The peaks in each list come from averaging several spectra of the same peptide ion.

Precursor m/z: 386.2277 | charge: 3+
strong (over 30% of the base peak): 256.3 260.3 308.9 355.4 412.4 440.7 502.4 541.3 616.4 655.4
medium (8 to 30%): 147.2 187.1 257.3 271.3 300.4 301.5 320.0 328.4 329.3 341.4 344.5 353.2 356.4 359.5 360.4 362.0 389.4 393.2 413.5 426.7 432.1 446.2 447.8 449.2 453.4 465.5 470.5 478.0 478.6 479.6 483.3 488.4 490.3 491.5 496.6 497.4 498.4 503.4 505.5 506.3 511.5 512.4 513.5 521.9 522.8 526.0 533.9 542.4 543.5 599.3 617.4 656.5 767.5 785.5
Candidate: RVVGENLELK
P(correct): 99%
Other candidates: none
Modifications: none; Calculated monoisotopic mass: 1155.6612 Da; Matched intensity: 49%; Cleavages seen: 8 of 9; From protein: Lanosterol 14-alpha demethylase erg11 (erg11, Q09736); Organism: Schizosaccharomyces pombe; Order not shown by the fragments: R1-V2
Annotated peaks:
- y1, 147.2
- b2, 256.3
- y2, 260.3
- b5²⁺, 271.3
- y5²⁺, 308.9
- b6²⁺, 328.4
- b3, 355.4
- b3 13C, 356.4
- y3, 389.4
- b4, 412.4
- b4 13C, 413.5
- y4, 502.4
- y4 13C, 503.4
- b5, 541.3
- b5 13C, 542.4
- y5, 616.4
- y5 13C, 617.4
- b6, 655.4
- b6 13C, 656.5

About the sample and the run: Species: Schizosaccharomyces pombe. Method used for fragmentation: CID. Fragments were measured at unit resolution, so match them within 0.5 m/z.